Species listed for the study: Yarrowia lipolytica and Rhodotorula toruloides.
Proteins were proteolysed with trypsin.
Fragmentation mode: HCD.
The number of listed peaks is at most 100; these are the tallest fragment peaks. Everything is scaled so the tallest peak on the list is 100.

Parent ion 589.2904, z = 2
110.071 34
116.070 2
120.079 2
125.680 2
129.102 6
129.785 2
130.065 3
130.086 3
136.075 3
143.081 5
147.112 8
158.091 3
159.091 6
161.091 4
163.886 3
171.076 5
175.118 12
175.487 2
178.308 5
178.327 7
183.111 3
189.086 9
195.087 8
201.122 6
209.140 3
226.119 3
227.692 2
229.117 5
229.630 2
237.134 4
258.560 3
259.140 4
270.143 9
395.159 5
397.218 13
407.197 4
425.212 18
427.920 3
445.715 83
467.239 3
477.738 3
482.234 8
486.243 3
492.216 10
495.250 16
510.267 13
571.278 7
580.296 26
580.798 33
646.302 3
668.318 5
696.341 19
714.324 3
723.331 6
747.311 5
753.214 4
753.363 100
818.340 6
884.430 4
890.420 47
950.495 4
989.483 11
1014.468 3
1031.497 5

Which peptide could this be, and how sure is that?
STVHGWSFTR
Confidence in the match: high, 99%

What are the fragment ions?
H immonium (110.071), F immonium (120.079), y1-NH3 (158.091), W immonium (159.091), a2 (161.091), b2-H2O (171.076), y1 (175.118), internal TV-H2O (183.111), b2 (189.086), internal HG (195.087), internal TV (201.122), internal VH-CO (209.140), internal VH (237.134), y2-NH3 (259.140), b3-H2O (270.143), a4 (397.218), b4-H2O (407.197), b4 (425.212), y7^2 (445.715), b5 (482.234), y8-H2O^2 (486.243), y8^2 (495.250), y4 (510.267), b6 (668.318), y5 (696.341), y6 (753.363), y7 (890.420), y8 (989.483)

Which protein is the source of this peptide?
Putative methyltransferase-domain containing protein (FGENESH: predicted gene_9.275, A0A0K3CJD4, Rhodotorula toruloides), residues 296 to 305.

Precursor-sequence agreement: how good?
m/z calculated: 589.2911. Resulting error: -1.2 ppm.

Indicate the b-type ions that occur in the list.
b2, b4, b5 and b6.

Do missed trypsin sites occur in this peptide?
None were missed.